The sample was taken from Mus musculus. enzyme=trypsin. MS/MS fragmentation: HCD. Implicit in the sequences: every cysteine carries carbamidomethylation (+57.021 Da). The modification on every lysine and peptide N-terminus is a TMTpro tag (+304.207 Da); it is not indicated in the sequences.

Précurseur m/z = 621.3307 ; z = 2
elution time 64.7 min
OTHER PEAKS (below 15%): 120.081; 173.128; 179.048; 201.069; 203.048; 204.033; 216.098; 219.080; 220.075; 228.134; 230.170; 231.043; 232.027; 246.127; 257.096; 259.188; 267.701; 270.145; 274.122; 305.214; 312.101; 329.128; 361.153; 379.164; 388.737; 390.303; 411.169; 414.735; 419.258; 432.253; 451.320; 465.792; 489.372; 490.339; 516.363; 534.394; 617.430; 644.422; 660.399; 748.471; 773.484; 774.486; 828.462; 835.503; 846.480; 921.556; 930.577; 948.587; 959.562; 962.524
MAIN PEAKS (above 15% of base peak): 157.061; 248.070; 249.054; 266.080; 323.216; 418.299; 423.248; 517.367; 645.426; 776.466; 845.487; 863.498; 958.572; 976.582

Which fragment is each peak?
y_2 (266.080), y_3 (379.164), b_1 (418.299), b_2 (517.367), b_3 (645.426), b_4 (776.466), b_5 (863.498), b_6 (976.582), y_2-H2O (248.070), y_3-H2O (361.153), b_5-H2O (845.487), b_6-H2O (958.572), b_6-NH3 (959.562), a_1 (390.303), a_2 (489.372), a_3 (617.430), a_4 (748.471), a_5 (835.503), a_6 (948.587), internal MS-H2O (201.069), internal MS (219.080), internal VQ (228.134), internal IC-CO (246.127), internal IC (274.122), tag ion (305.214)

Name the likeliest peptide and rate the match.
  LVQMSICS (almost certain, 99%)